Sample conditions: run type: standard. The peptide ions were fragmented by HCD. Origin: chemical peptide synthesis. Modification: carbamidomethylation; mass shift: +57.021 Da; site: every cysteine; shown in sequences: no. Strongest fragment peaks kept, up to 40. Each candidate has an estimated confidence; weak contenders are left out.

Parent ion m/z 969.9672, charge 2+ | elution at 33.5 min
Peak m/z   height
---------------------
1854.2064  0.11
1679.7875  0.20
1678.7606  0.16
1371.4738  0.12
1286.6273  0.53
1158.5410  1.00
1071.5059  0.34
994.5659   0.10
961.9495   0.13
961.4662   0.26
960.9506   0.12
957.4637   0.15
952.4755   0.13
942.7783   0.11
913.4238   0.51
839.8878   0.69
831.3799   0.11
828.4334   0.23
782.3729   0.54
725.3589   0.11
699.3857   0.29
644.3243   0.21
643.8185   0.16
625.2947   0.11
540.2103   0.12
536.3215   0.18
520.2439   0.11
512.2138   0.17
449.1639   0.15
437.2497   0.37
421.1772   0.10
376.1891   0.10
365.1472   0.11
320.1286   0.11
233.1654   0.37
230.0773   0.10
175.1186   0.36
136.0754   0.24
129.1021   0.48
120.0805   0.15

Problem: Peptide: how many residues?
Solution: A total of 16 residues.

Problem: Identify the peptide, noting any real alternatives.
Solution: {"IFDGGYKSNEEYVYVR": "firm, 99%"}

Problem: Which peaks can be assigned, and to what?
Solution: 120.0805: F immonium, 136.0754: Y immonium, 175.1186: y1, 230.0773: internal DGG, 233.1654: a2, 376.1891: b3, 437.2497: y3, 536.3215: y4, 643.8185: y10++, 644.3243: y10++ iso1, 699.3857: y5, 725.3589: y11++, 782.3729: y13++, 828.4334: y6, 831.3799: y14-NH3++, 839.8878: y14++, 913.4238: y15++, 957.4637: y7, 960.9506: precursor-H2O++, 961.4662: precursor-NH3++, 1071.5059: y8, 1158.5410: y9, 1286.6273: y10, 1678.7606: y14

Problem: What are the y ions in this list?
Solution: y1, y3, y4, y5, y6, y7, y8, y9, y10, y11, y13, y14 and y15.

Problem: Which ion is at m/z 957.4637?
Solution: m/z 957.4637 is assigned as y7, that is, the last 7 residues (EEYVYVR), charge 1+.

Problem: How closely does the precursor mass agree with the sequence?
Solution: The mass error is +2.0 ppm, as the calculated m/z is 969.9652.

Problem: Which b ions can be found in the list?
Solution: b3.